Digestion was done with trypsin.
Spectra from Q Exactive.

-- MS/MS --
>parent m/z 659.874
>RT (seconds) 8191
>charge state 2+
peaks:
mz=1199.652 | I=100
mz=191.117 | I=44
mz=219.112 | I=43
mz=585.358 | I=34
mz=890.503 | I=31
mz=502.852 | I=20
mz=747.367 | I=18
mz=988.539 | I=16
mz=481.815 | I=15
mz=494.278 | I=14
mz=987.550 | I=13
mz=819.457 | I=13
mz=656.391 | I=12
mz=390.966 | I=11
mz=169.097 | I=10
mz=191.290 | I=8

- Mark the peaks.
  585.358: y(5), 656.391: y(6) +A, 819.457: y(7) +Y, 890.503: y(8) +A, 987.550: y(9) +P, 494.278: y(9)^2+, 219.112: b(2) +AF, 191.117: a(2), 169.097: internal PA

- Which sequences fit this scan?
  AFLPAYAPIVEK - 0.99

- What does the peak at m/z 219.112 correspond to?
  m/z: 219.112 | Ion: b(2) | Description: the first 2 residues (AF), charge 1+

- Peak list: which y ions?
  y5, y6, y7, y8 and y9.

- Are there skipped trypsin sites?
  Missed cleavages: none.